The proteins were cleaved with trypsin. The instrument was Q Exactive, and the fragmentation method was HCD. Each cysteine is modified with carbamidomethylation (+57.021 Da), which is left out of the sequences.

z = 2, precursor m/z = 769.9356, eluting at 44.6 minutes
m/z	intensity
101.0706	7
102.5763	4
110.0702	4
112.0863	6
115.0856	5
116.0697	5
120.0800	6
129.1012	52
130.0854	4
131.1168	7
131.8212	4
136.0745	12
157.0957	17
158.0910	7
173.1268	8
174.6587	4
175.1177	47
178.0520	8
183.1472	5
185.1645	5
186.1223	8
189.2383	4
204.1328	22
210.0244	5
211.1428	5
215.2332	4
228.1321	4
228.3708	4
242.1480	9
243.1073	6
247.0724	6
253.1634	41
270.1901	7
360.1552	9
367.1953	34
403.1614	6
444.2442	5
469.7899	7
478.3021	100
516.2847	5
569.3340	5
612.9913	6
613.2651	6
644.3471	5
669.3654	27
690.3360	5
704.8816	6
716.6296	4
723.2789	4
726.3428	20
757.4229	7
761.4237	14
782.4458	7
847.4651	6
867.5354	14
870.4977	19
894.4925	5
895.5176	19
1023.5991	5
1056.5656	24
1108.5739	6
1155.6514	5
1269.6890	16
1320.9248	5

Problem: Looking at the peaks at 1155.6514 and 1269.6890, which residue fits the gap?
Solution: Peak-to-peak difference 114.0376; matches asparagine (N), residue mass 114.0429.

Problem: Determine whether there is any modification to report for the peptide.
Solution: Modifications to report: none.

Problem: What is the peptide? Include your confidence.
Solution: IRNVGELIQNQVR
Confidence: secure

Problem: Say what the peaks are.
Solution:
175.1177: y1
253.1634: b2-NH3
669.3654: b6
1056.5656: y9
870.4977: y7
895.5176: b8
1269.6890: y11
867.5354: a8
761.4237: precursor-NH3(2+)
101.0706: imm. Q
270.1901: b2
757.4229: y6
158.0910: y1-NH3
782.4458: b7
704.8816: y12-NH3(2+)
112.0863: imm. R-NH3
1023.5991: b9
644.3471: y5
1155.6514: y10
516.2847: y4

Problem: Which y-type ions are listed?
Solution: y1, y4, y5, y6, y7, y9, y10 and y11.

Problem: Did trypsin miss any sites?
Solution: missed=1; after R2.

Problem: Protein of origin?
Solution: DNA-directed RNA polymerase subunit beta (rpoB, Q9L0L0), residues 364 to 376.